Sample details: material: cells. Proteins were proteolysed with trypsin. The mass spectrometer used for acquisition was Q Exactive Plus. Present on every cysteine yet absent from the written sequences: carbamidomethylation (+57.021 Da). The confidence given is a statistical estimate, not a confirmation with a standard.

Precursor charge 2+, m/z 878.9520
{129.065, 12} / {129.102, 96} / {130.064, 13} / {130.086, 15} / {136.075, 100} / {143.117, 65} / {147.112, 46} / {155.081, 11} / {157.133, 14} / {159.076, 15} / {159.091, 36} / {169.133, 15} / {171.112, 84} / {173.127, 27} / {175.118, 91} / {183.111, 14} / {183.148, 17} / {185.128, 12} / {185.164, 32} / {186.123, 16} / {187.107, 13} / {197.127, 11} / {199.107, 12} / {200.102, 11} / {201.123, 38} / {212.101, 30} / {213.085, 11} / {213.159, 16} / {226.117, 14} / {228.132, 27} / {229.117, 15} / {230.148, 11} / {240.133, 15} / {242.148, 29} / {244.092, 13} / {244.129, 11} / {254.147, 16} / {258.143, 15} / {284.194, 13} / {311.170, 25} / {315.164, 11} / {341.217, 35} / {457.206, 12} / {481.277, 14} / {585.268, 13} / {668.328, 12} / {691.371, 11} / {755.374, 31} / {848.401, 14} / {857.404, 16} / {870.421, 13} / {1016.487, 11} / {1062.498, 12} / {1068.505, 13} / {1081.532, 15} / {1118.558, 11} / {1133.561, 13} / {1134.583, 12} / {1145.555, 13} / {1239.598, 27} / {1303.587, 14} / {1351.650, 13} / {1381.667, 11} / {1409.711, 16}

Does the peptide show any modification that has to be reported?
Yes, namely oxidation on M16.

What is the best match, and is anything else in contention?
AVIGLSAFQDGLGAYM(+15.99)K
Probability correct: 99%

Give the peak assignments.
129.102: y1-H2O, 130.086: y1-NH3, 136.075: imm(Y), 143.117: a2, 147.112: y1, 171.112: b2, 228.132: GLG internal, 230.148: y2-CH4SO, 240.133: GLS-H2O internal, 242.148: LGA internal, 258.143: GLS internal, 284.194: b3, 341.217: b4, 457.206: y3, 585.268: y5, 691.371: y7-CH4SO, 755.374: y7, 1081.532: y10-CH4SO, 1239.598: y12-CH4SO, 1303.587: y12

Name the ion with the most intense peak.
Ion imm(Y) is the peak at m/z 136.075: the immonium ion of tyrosine.

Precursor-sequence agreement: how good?
Taking 878.9506 as the calculated m/z, the error equals +1.6 ppm.

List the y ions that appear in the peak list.
y1, y3, y5, y7 and y12.

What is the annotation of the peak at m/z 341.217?
For m/z 341.217, the assignment is b4: the first 4 residues (AVIG), charge 1+.